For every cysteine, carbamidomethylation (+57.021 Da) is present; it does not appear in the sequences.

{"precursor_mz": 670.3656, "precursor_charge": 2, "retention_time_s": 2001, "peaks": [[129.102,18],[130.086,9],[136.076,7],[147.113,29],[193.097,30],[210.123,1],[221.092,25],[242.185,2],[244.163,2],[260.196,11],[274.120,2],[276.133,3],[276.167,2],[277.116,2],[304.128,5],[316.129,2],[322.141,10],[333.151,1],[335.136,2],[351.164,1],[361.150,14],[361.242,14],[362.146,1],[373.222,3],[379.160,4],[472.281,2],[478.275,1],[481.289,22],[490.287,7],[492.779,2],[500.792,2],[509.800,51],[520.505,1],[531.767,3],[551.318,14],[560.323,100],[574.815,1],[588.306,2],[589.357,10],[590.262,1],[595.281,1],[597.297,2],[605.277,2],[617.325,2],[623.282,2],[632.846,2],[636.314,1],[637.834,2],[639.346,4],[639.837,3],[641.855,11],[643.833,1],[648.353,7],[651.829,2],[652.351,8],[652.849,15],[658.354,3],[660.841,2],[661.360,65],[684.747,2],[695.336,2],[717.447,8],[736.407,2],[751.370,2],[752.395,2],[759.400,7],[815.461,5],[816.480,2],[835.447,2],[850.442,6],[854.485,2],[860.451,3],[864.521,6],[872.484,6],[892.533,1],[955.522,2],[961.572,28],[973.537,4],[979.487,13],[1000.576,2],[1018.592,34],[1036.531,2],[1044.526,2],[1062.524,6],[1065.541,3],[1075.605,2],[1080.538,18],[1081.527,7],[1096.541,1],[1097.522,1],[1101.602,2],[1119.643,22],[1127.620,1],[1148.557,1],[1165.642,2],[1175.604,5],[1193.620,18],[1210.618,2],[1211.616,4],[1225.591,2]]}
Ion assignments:
- y1, 147.11
- y2, 260.20
- y3, 361.24
- y4, 490.29
- y5, 589.36
- y6, 717.45
- y7, 864.52
- y8, 961.57
- y8++, 481.29
- y9, 1018.59
- y9++, 509.80
- y10, 1119.64
- y10++, 560.32
- y11++, 641.86
- b2, 221.09
- b3, 322.14
- b4, 379.16
- b6, 623.28
- b7, 751.37
- b8, 850.44
- b9, 979.49
- b10, 1080.54
- b11, 1193.62
- y1-H2O, 129.10
- y1-NH3, 130.09
- y2-H2O, 242.19
- y4-H2O, 472.28
- y9-H2O, 1000.58
- y9-H2O++, 500.79
- y10-H2O++, 551.32
- y11-H2O++, 632.85
- b3-H2O, 304.13
- b4-H2O, 361.15
- b6-H2O, 605.28
- b10-H2O, 1062.52
- b10-H2O++, 531.77
- b11-H2O, 1175.60
- b11-H2O++, 588.31
- a2, 193.10
- a4, 351.16
- prec-H2O++, 661.36
- int(PFK), 373.22
- imm(Y), 136.08
ID: GYTGPFKVETLK [99%]
Mods: none | Formula: C63H98N14O18 | Theoretical neutral mass: 1338.7184 Da | Matched intensity: 81% | Bond coverage: 11 of 11 | Residues whose order the peaks leave open: none

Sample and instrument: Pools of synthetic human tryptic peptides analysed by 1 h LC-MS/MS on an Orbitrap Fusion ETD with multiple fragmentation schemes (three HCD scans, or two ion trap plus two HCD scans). Sample conditions: run type: standard. These are HCD spectra. Material: synthetic peptides.